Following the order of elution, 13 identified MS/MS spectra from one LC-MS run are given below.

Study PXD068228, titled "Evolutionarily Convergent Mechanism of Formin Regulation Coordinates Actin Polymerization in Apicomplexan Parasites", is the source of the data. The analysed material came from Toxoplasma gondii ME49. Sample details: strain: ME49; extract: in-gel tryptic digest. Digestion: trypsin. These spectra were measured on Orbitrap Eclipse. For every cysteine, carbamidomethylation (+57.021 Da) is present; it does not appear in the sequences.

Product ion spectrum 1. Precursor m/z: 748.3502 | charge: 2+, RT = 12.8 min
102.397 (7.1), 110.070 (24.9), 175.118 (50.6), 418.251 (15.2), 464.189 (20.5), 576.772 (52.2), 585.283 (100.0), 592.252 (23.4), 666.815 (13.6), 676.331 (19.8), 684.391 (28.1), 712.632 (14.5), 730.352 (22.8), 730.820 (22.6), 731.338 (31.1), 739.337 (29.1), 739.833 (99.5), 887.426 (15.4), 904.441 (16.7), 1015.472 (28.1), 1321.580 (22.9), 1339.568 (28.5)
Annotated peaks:
175.118 y1 +R
418.251 y3 +SR
676.331 y5 +EE
904.441 y7 +VE
585.283 y9(2+) +HQ
666.815 y10(2+) +Y
464.189 b3 +YYH
592.252 b4 +Q
1321.580 b10
887.426 y7-NH3
1015.472 y8-NH3
576.772 y9-NH3(2+)
739.337 precursor-H2O(2+)
739.833 precursor-NH3(2+)
110.070 Imm-H
Sequence: YYHQVEEESRR (prob. 99%)
Mods: none
Precursor error: +0.5 ppm
Intensity explained: 77%
Species: Toxoplasma gondii

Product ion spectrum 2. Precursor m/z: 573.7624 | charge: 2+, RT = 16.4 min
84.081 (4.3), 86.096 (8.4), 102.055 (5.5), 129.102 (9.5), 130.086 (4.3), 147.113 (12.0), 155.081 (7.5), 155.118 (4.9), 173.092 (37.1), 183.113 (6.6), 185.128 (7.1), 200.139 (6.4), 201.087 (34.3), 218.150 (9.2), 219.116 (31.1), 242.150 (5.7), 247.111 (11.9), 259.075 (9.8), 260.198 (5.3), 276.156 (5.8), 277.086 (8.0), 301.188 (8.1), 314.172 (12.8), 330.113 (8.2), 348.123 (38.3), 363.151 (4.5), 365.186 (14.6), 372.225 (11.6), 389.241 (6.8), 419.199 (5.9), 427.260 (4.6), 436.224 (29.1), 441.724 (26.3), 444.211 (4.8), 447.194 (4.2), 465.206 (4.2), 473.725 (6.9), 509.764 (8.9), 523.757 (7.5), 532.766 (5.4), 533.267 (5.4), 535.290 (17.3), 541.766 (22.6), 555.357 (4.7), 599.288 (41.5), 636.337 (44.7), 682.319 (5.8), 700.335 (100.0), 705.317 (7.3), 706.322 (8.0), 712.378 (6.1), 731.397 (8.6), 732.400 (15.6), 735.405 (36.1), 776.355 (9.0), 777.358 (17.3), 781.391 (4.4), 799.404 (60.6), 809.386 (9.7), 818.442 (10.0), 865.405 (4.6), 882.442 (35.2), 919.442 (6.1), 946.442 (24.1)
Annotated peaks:
147.113 y1 +K
218.150 y2 +A
365.186 y3 +M[+15.9949]
436.224 y4 +A
599.288 y5 +Y
700.335 y6 +T
799.404 y7 +V
946.442 y8 +M[+15.9949]
473.725 y8(2+)
201.087 b2 +AE
348.123 b3 +M[+15.9949]
447.194 b4 +V
129.102 y1-H2O
130.086 y1-NH3
200.139 y2-H2O
301.188 y3-CH4SO
372.225 y4-CH4SO
419.199 y4-NH3
535.290 y5-CH4SO
636.337 y6-CH4SO
682.319 y6-H2O
735.405 y7-CH4SO
781.391 y7-H2O
882.442 y8-CH4SO
441.724 y8-CH4SO(2+)
465.206 y8-NH3(2+)
330.113 b3-H2O
173.092 a2
541.766 precursor-CH4SO(2+)
219.116 int M[+15.9949]V-CO
247.111 int M[+15.9949]V
259.075 int EM[+15.9949]-H2O
277.086 int EM[+15.9949]
84.081 Imm-K-NH3
102.055 Imm-E
Sequence: AEM[+15.9949]VTYAM[+15.9949]AK (prob. 99%)
Mods: oxidation on M3 and oxidation on M8
Precursor error: +0.5 ppm
Intensity explained: 77%
Species: Toxoplasma gondii

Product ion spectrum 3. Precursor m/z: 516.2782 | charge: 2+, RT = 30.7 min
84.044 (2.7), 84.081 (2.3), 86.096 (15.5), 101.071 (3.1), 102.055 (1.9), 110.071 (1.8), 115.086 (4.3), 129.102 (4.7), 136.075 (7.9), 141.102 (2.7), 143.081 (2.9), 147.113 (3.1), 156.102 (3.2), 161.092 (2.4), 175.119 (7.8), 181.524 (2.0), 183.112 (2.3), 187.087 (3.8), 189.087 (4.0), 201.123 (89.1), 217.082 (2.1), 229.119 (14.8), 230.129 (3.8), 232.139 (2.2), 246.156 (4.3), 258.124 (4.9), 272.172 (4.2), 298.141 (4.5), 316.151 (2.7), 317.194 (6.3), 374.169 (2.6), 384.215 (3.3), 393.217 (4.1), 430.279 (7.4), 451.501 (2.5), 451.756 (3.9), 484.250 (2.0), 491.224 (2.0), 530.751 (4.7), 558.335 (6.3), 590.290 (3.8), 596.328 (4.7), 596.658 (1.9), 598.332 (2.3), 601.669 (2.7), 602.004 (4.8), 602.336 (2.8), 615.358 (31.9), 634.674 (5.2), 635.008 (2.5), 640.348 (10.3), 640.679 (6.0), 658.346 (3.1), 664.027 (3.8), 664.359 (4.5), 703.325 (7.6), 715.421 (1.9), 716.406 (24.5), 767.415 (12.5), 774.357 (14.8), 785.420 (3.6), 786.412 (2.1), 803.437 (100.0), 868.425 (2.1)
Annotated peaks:
175.119 y1 +R
246.156 y2 +A
317.194 y3 +A
430.279 y4 +I
558.335 y5 +Q
615.358 y6 +G
716.406 y7 +T
803.437 y8 +S
229.119 b2 +DI
316.151 b3 +S
598.332 y6-NH3
785.420 y8-H2O
393.217 y8-H2O(2+)
298.141 b3-H2O
201.123 a2
115.086 int AA-CO
143.081 int AA
161.092 int ST-CO
189.087 int ST
374.169 int STGQ
84.044 Imm-Q-NH3
86.096 Imm-L/I
101.071 Imm-Q
Sequence: DISTGQIAAR (prob. 99%)
Mods: none
Precursor error: +1.1 ppm
Intensity explained: 67%
Species: Toxoplasma gondii

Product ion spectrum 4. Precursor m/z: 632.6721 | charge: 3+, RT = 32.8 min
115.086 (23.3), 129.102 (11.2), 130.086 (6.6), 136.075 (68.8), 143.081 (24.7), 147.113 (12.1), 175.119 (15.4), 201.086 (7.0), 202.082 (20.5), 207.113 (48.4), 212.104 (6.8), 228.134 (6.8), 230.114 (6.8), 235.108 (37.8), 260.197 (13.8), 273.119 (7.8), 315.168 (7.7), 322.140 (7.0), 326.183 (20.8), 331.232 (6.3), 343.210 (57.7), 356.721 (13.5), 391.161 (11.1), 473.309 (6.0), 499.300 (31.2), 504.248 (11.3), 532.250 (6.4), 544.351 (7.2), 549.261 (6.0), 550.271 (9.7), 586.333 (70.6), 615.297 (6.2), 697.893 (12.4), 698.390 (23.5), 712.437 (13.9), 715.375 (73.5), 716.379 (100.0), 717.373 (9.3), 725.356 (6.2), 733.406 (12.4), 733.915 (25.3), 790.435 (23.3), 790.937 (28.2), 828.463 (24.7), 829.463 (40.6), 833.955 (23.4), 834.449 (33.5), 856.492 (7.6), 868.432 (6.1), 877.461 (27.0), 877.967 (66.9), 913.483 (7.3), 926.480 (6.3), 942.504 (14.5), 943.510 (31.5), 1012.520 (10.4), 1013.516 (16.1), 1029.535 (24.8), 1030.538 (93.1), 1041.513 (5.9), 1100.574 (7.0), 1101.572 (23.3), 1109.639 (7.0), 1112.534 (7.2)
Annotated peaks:
147.113 y1 +K
260.197 y2 +L
331.232 y3 +A
473.309 y5 +AA
544.351 y6 +A
712.437 y8 +PA
356.721 y8(2+)
856.492 y10 +GS
1109.639 y13 +PGV
697.893 y15(2+) +ER
733.406 y16(2+) +A
790.435 y17(2+) +N
833.955 y18(2+) +S
877.461 y19(2+) +S
143.081 b2 +AA
230.114 b3 +S
549.261 b12(2+)
129.102 y1-H2O
130.086 y1-NH3
212.104 b3-H2O
115.086 a2
790.937 y17(2+) 13C
834.449 y18(2+) 13C
Sequence: AASSNAERPGVGSPAAAAALK (prob. 99%)
Mods: none
Precursor error: +4.4 ppm
Intensity explained: 24%
Species: Toxoplasma gondii

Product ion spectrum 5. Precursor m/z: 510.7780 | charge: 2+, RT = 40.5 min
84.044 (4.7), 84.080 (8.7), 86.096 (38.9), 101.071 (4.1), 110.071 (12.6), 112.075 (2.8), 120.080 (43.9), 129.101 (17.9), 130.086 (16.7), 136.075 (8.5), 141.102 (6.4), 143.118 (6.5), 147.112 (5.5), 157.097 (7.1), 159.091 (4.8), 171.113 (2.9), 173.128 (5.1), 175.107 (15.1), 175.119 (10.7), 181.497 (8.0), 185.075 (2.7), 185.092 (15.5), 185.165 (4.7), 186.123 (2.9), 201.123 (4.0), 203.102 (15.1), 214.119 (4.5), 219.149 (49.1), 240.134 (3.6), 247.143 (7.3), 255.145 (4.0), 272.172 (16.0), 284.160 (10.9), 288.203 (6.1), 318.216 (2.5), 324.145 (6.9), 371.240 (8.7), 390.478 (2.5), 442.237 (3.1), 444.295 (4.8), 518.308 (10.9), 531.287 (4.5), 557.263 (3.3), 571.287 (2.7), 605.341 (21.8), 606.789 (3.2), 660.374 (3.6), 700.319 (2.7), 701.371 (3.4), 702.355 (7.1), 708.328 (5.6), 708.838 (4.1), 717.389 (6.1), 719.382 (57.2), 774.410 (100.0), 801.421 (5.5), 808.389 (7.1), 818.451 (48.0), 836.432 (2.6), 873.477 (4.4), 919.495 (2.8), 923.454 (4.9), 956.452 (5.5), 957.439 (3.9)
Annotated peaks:
175.119 y1 +R
272.172 y2 +P
371.240 y3 +V
518.308 y4 +F
605.341 y5 +S
719.382 y6 +N
818.451 y7 +V
919.495 y8 +T
203.102 b2 +TT
255.145 y2-NH3
701.371 y6-H2O
702.355 y6-NH3
801.421 y7-NH3
185.092 b2-H2O
284.160 b3-H2O
175.107 a2
173.128 int TV-CO
186.123 int VN-CO
201.123 int TV
214.119 int VN
219.149 int FV-CO
247.143 int FV
120.080 Imm-F
Sequence: TTVNSFVPR (prob. 99%)
Mods: none
Precursor error: +1.4 ppm
Intensity explained: 51%
Species: Toxoplasma gondii

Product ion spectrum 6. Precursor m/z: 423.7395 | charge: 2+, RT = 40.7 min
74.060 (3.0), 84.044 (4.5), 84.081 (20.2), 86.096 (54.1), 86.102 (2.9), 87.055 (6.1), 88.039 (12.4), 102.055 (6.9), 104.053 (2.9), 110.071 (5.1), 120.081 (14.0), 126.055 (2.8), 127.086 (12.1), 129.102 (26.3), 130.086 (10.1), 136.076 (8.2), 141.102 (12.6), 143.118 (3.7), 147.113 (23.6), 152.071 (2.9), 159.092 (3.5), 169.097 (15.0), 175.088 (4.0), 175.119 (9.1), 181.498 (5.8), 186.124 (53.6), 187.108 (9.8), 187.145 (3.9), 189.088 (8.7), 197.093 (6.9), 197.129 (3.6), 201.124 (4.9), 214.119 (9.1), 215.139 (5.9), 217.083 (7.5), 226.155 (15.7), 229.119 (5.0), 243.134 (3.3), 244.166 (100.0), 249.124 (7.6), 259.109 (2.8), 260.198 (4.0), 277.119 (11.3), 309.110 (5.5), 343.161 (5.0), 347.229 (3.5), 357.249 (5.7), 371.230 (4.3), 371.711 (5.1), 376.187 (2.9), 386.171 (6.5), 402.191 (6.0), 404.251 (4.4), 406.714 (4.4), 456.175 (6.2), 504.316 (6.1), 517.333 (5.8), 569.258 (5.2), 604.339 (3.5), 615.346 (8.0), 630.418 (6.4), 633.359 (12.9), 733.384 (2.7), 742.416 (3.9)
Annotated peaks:
147.113 y1 +K
244.166 y2 +P
357.249 y3 +I
504.316 y4 +F
633.359 y5 +E
214.119 b2 +NV
343.161 b3 +E
129.102 y1-H2O
130.086 y1-NH3
226.155 y2-H2O
615.346 y5-H2O
197.093 b2-NH3
87.055 a1
186.124 a2
201.124 int VE-CO
229.119 int VE
249.124 int EF-CO
259.109 int EF-H2O
277.119 int EF
376.187 int VEF
84.044 Imm-E-H2O
84.081 Imm-K-NH3
86.096 Imm-L/I
102.055 Imm-E
120.081 Imm-F
Sequence: NVEFIPK (prob. 99%)
Mods: none
Precursor error: -0.3 ppm
Intensity explained: 65%
Species: Toxoplasma gondii

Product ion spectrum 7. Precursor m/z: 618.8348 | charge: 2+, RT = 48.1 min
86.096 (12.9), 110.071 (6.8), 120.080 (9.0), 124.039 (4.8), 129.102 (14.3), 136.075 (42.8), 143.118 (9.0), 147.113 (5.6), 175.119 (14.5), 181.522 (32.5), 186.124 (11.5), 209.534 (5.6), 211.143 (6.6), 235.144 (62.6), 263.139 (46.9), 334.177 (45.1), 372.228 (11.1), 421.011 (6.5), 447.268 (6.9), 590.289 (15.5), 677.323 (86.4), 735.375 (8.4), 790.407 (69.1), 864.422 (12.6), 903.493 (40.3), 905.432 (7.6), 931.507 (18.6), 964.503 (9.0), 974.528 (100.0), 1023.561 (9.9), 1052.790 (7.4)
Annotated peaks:
175.119 y1 +R
590.289 y6
677.323 y7 +S
790.407 y8 +L
903.493 y9 +L
974.528 y10 +A
263.139 b2 +YV
334.177 b3 +A
235.144 a2
86.096 Imm-L/I
136.075 Imm-Y
Sequence: YVALLSSSGPSR (prob. 99%)
Mods: none
Precursor error: +3.3 ppm
Intensity explained: 72%
Species: Toxoplasma gondii

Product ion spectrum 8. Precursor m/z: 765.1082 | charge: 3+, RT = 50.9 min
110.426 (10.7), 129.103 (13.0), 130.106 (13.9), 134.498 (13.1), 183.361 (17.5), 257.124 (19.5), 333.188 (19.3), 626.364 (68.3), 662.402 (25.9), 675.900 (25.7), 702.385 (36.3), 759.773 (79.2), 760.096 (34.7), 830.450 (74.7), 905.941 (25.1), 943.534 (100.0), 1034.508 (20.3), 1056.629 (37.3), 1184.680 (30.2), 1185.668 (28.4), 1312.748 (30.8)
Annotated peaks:
333.188 y3 +SAR
702.385 y6 +QQL
830.450 y7 +Q
943.534 y8 +I
1056.629 y9 +I
1184.680 y10 +Q
1312.748 y11 +Q
626.364 b5
675.900 b11(2+)
257.124 int QQ
Sequence: VREQIKVQQQIIQQQLSAR (prob. 90%)
Mods: none
Precursor error: +0.1 ppm
Intensity explained: 61%
Species: Toxoplasma gondii

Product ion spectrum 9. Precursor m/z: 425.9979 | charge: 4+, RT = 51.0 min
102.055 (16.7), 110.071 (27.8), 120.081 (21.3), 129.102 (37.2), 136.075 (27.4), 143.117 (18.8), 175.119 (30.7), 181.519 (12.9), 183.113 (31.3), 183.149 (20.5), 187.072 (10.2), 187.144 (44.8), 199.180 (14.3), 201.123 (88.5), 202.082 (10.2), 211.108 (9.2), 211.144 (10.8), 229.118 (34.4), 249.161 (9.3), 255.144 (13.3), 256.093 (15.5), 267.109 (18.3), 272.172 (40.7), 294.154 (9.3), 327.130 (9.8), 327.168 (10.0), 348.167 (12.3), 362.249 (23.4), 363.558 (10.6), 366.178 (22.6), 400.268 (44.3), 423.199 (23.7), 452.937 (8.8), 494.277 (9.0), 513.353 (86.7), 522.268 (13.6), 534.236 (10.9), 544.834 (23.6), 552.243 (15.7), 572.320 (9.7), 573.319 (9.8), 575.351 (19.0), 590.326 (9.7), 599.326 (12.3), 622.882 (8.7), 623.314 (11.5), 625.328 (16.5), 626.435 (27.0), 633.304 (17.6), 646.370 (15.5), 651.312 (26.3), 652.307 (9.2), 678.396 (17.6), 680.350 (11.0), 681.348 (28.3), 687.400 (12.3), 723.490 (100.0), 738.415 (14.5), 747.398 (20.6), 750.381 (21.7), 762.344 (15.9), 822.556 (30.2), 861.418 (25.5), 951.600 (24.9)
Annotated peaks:
175.119 y1 +R
272.172 y2 +P
400.268 y3 +K
513.353 y4 +I
626.435 y5 +I
723.490 y6 +P
362.249 y6(2+)
822.556 y7 +V
951.600 y8 +E
544.834 y9(2+) +H
363.558 y9(3+)
622.882 y11(2+) +GV
687.400 y12(2+) +E
229.118 b2 +VE
750.381 b7
255.144 y2-NH3
678.396 y12-H2O(2+)
211.108 b2-H2O
861.418 b8-H2O
201.123 a2
183.149 int PI-CO
187.072 int EG
211.144 int PI
267.109 int HE
294.154 int GVH
348.167 int VHE-H2O
366.178 int VHE
423.199 int EGVH
102.055 Imm-E
110.071 Imm-H
Sequence: VEVEGVHEVPIIKPR (prob. 99%)
Mods: none
Precursor error: +0.2 ppm
Intensity explained: 60%
Species: Toxoplasma gondii

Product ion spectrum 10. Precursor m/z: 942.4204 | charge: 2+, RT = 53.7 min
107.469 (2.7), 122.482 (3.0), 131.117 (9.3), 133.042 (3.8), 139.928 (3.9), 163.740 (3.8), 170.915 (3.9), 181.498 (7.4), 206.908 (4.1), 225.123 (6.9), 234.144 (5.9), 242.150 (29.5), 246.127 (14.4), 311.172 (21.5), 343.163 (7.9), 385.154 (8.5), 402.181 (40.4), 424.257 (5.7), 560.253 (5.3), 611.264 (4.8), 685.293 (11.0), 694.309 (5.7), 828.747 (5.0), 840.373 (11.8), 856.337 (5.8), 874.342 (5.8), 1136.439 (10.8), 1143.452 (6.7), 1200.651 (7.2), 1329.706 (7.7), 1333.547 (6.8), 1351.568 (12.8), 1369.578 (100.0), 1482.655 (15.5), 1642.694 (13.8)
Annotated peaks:
234.144 y2 +SK
611.264 y5 +DFD
840.373 y7 +QT
1369.578 y12
685.293 y12(2+)
1482.655 y13 +L
1642.694 y14 +C
242.150 b2 +LQ
402.181 b3 +C
694.309 y6-H2O
1351.568 y12-H2O
225.123 b2-NH3
385.154 b3-NH3
133.042 Imm-C(cam)
Sequence: LQCLPESTDQTDFDSK (prob. 90%)
Mods: only the fixed ones
Precursor error: +0.4 ppm
Intensity explained: 64%
Species: Toxoplasma gondii

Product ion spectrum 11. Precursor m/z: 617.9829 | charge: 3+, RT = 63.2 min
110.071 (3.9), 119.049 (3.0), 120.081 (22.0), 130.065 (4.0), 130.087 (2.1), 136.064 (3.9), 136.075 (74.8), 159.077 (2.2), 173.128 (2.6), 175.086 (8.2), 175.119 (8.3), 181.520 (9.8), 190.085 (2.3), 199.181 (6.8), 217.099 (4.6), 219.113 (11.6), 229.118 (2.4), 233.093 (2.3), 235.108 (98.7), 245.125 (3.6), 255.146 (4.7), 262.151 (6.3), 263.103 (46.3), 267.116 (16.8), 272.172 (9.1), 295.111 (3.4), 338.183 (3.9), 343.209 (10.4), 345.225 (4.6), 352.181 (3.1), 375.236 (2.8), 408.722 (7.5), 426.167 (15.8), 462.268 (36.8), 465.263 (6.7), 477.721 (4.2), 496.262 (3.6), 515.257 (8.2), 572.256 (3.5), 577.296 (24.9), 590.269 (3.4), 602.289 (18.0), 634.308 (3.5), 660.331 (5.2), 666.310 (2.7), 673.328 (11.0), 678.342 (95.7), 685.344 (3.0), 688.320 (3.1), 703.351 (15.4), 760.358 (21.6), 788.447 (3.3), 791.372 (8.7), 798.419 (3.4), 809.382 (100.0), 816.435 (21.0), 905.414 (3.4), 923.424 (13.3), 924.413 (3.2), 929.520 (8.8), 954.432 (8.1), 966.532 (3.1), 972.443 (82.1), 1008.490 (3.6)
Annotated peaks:
175.119 y1 +R
272.172 y2 +P
343.209 y3 +A
515.257 y5 +GD
602.289 y6 +S
673.328 y7 +A
760.358 y8 +S
923.424 y9 +Y
590.269 b5
703.351 b6 +L
352.181 b6(2+)
816.435 b7 +L
408.722 b7(2+)
929.520 b8 +L
465.263 b8(2+)
255.146 y2-NH3
905.414 y9-H2O
572.256 b5-H2O
685.344 b6-H2O
798.419 b7-H2O
788.447 a7
338.183 int HSL
110.071 Imm-H
136.075 Imm-Y
Sequence: DHHSLLLLYSASGDAPR (prob. 99%)
Mods: none
Precursor error: -0.3 ppm
Intensity explained: 29%
Species: Toxoplasma gondii

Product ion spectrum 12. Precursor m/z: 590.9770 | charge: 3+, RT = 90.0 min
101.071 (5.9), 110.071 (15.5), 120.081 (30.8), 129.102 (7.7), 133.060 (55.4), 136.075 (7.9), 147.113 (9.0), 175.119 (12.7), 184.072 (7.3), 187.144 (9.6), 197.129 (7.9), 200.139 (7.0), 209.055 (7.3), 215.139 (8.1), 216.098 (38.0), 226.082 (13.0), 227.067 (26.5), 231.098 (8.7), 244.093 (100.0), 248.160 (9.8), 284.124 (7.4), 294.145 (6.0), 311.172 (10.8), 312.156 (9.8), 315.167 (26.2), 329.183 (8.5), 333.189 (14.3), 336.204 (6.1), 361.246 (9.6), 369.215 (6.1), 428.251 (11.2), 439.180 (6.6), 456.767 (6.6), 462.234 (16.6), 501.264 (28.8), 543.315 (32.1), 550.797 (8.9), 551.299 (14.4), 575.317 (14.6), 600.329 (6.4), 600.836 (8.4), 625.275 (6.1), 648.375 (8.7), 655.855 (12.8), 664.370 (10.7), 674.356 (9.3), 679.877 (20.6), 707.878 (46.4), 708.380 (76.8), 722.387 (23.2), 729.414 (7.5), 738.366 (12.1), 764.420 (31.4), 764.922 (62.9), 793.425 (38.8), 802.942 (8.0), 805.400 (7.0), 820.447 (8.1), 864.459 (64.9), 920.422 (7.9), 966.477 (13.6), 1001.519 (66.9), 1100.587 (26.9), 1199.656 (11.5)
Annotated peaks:
175.119 y1 +R
333.189 y3 +AS
462.234 y4 +E
575.317 y5 +L
722.387 y6 +F
793.425 y7 +A
864.459 y8 +A
1001.519 y9 +H
501.264 y9(2+)
1100.587 y10 +V
550.797 y10(2+)
1199.656 y11 +V
600.329 y11(2+)
707.878 y13(2+) +SQ
764.420 y14(2+) +I
244.093 b2 +DQ
226.082 b2-H2O
227.067 b2-NH3
216.098 a2
329.183 a3
315.167 int SQV
336.204 int VVH
428.251 int ISQV
101.071 Imm-Q
110.071 Imm-H
120.081 Imm-F
600.836 y11(2+) 13C
708.380 y13(2+) 13C
Sequence: DQISQVVHAAFLEASR (prob. 99%)
Mods: none
Precursor error: +1.8 ppm
Intensity explained: 63%
Species: Toxoplasma gondii

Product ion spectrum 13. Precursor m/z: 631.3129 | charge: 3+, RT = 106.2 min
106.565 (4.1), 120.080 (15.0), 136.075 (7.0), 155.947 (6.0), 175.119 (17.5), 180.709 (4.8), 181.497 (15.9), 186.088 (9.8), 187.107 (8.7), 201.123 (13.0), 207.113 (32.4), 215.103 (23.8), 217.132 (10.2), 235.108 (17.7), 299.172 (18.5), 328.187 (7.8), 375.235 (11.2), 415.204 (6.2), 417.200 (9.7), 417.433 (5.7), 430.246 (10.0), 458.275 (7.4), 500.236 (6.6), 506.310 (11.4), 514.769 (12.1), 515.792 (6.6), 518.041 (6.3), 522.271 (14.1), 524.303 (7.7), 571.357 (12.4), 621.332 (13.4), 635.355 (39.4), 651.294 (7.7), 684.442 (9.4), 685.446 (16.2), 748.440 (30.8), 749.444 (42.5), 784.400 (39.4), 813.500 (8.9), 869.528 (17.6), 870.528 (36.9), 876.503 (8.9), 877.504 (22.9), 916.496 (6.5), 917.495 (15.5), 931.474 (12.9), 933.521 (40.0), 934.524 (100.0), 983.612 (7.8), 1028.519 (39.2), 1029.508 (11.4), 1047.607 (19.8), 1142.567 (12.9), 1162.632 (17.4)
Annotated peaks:
175.119 y1 +R
506.310 y4 +AFI
621.332 y5 +D
784.400 y6 +Y
931.474 y7 +F
1028.519 y8 +P
514.769 y8(2+)
1142.567 y9 +N
235.108 b2 +SF
651.294 b6
207.113 a2
417.200 int VTTD
120.080 Imm-F
136.075 Imm-Y
Sequence: SFVTTDVNPFYDAFIR (prob. 99%)
Mods: none
Precursor error: +0.9 ppm
Intensity explained: 27%
Species: Toxoplasma gondii
Apparently also in the isolation window: VDIGQILM[+15.9949]SIR, charge 2, m/z 630.85; its peaks: b2 215.103, b3 328.187, y3 375.235, y4 522.271, y5 635.355, y6 748.440, y7 876.503, y8 933.521